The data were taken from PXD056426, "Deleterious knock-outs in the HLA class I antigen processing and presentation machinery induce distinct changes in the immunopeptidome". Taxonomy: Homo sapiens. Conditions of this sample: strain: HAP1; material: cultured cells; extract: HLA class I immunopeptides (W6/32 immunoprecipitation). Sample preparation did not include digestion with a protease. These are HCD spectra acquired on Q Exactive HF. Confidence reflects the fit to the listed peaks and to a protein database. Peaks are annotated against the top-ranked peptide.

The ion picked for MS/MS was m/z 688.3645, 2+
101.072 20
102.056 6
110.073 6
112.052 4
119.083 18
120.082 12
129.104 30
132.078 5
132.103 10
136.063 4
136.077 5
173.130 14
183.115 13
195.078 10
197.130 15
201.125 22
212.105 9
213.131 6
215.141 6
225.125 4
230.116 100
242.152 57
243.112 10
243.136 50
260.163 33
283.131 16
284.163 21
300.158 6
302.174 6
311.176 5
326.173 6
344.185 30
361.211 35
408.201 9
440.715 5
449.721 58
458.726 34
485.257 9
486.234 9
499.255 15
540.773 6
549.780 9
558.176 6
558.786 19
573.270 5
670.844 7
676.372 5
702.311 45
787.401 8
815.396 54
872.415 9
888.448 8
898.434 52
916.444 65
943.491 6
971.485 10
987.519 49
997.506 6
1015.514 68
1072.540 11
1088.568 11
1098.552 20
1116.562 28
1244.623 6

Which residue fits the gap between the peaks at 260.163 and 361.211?
The difference is 101.048, which corresponds to threonine (T), residue mass 101.048.

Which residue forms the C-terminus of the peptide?
Leucine or isoleucine, L/I.

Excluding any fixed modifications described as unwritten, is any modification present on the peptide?
No reportable modification.

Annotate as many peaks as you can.
230.116: internal TQ | 1015.514: b9 | 916.444: b8 | 449.721: b8-H2O^2 | 242.152: y2-H2O | 815.396: b7 | 898.434: b8-H2O | 243.136: y2-NH3 | 987.519: a9 | 702.311: b6 | 361.211: y3 | 458.726: b8^2 | 260.163: y2 | 344.185: y3-NH3 | 1116.562: b10 | 201.125: internal TV | 284.163: internal TVT-H2O | 101.072: immonium Q | 1098.552: b10-H2O | 558.786: b10^2 | 499.255: b9-H2O^2 | 197.130: internal LT-H2O | 173.130: internal TV-CO | 183.115: internal TV-H2O | 1088.568: a10 | 132.103: y1 | 408.201: b7^2 | 212.105: internal TQ-H2O | 549.780: b10-H2O^2 | 486.234: b4 | 888.448: a8 | 787.401: a7 | 102.056: immonium E | 302.174: internal TVT | 1244.623: b11 | 215.141: internal LT | 997.506: b9-H2O | 573.270: b5

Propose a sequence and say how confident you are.
REAESELTVTQL
Estimated probability: 99%